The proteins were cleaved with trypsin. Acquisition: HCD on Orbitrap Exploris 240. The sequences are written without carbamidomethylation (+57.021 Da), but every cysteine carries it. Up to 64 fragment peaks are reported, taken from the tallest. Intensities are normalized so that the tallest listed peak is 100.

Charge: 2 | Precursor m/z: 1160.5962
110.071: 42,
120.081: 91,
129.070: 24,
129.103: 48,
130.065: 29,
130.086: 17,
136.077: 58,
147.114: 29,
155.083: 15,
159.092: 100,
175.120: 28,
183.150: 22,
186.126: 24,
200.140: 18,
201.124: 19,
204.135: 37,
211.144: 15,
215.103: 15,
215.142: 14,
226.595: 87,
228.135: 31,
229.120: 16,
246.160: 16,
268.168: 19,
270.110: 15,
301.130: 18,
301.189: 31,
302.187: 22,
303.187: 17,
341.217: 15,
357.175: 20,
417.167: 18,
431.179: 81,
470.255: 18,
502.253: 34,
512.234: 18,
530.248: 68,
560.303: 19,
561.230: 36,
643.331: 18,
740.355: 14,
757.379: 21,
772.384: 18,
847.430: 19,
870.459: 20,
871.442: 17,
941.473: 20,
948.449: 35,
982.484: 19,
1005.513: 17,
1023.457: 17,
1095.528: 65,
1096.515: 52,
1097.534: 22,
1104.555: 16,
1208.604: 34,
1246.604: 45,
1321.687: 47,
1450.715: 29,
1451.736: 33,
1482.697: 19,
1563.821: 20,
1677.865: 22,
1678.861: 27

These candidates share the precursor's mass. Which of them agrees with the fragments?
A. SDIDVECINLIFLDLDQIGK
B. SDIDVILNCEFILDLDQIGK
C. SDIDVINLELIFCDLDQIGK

Which one? C, SDIDVINLELIFCDLDQIGK.

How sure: confident
Fragment annotation: 120.081 imm(F), 129.103 y1-H2O, 130.086 y1-NH3, 147.114 y1, 186.126 y2-H2O, 204.135 y2, 431.179 b4, 502.253 a5, 512.234 b5-H2O, 530.248 b5, 560.303 y5, 643.331 b6, 740.355 b7-NH3, 757.379 b7, 870.459 b8, 948.449 y8, 982.484 b9-NH3, 1095.528 y9, 1208.604 y10, 1321.687 y11, 1450.715 y12, 1563.821 y13, 1677.865 y14, 1678.861 y14 isotope